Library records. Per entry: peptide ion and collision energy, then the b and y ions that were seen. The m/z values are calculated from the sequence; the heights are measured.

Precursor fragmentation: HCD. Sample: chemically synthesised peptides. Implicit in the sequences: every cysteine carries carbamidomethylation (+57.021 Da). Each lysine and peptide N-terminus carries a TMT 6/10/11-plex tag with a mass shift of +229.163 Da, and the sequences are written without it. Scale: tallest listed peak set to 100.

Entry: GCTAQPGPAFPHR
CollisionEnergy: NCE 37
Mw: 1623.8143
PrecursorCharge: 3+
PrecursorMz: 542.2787
mz: [175.119,205.119,278.653,287.192,312.178,362.698,391.209,409.231,439.735,447.222,539.283,548.270,556.299,619.307,627.336,724.389,747.366,781.410,878.463,901.440]
i: [38.0,3.0,2.0,7.0,6.0,30.0,10.0,60.0,12.0,25.0,3.0,88.0,33.0,100.0,25.0,54.0,67.0,48.0,100.0,7.0]
ion: ["y1","y3^2","y4^2","b1","y2","y6^2","y7^2","y3","y8^2","b2","y10^2","b3","y4","b4","y5","y6","b5","y7","y8","b7"]

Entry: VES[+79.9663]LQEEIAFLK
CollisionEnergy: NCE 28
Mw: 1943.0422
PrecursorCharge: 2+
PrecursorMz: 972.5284
mz: [329.239,376.276,458.281,489.360,625.280,636.428,707.465,820.549,866.422,949.592,995.465,1078.635,1124.507,1206.693,1237.591,1308.629,1319.777,1455.697,1486.776,1568.781]
i: [46.0,100.0,56.0,51.0,5.0,45.0,63.0,31.0,22.0,32.0,19.0,29.0,21.0,20.0,17.0,15.0,33.0,12.0,10.0,7.0]
ion: ["b1","y1","b2","y2","b3","y3","y4","y5","b5","y6","b6","y7","b7","y8","b8","b9","y9","b10","y10","b11"]

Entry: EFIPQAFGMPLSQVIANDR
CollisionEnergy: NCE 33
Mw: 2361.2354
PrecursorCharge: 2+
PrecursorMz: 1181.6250
mz: [175.119,290.146,359.213,404.189,475.226,506.281,588.310,619.365,687.378,815.437,844.477,872.446,902.469,915.514,1015.553,1062.582,1112.606,1119.604,1243.646,1250.644,1300.668,1447.736,1518.773,1743.885,1856.969]
i: [12.0,2.0,24.0,3.0,8.0,77.0,5.0,100.0,2.0,2.0,9.0,6.0,4.0,9.0,1.0,5.0,24.0,4.0,4.0,10.0,12.0,10.0,6.0,33.0,2.0]
ion: ["y1","y2","b1","y3","y4","b2","y5","b3","y6","y7","b5","y16^2","y8","b6","y9","b7","y10","b8","y11","b9","y12","y13","y14","y16","y17"]

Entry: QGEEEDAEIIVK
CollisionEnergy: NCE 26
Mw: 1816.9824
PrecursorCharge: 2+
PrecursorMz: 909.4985
mz: [358.229,376.276,475.344,544.293,588.428,673.335,701.512,802.378,901.592,917.405,988.442,1016.619,1117.485,1230.569,1274.704,1343.653,1442.721,1460.768]
i: [28.0,70.0,41.0,32.0,33.0,21.0,28.0,21.0,94.0,100.0,6.0,23.0,38.0,40.0,20.0,47.0,53.0,33.0]
ion: ["b1","y1","y2","b3","y3","b4","y4","b5","y6","b6","b7","y7","b8","b9","y9","b10","b11","y11"]

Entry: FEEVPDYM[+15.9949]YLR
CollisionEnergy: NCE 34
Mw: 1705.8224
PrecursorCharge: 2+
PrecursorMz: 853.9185
mz: [175.119,288.203,377.239,451.266,506.281,635.324,734.392,761.365,831.445,946.472,973.445,1072.513,1109.535,1201.556,1256.571,1330.598]
i: [43.0,8.0,31.0,7.0,33.0,80.0,100.0,31.0,4.0,94.0,16.0,5.0,14.0,4.0,4.0,4.0]
ion: ["y1","y2","b1","y3","b2","b3","b4","y5","b5","b6","y7","y8","b7","y9","b8","y10"]

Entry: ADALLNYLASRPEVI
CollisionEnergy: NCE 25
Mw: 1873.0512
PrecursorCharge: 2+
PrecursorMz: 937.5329
mz: [301.207,416.234,457.266,487.271,600.355,613.367,700.399,709.404,713.440,771.436,822.451,827.482,871.986,884.520,990.546,1047.583,1103.630,1161.626,1274.710]
i: [13.0,69.0,21.0,12.0,25.0,7.0,10.0,83.0,25.0,16.0,38.0,7.0,100.0,8.0,8.0,10.0,15.0,12.0,10.0]
ion: ["b1","b2","y4","b3","b4","y5","y6","b11^2","b5","y7","b13^2","b6","b14^2","y8","b7","y9","b8","y10","y11"]

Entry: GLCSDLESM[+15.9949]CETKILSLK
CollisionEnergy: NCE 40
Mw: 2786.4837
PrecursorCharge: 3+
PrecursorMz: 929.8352
mz: [287.192,376.276,400.276,489.360,560.306,576.392,580.413,630.936,647.338,689.476,695.458,762.365,775.473,802.560,875.449,1004.492,1091.524]
i: [29.0,98.0,24.0,29.0,16.0,48.0,15.0,18.0,8.0,45.0,12.0,100.0,8.0,21.0,28.0,45.0,21.0]
ion: ["b1","y1","b2","y2","b3","y3","y6^2","y7^2","b4","y4","y8^2","b5","y9^2","y5","b6","b7","b8"]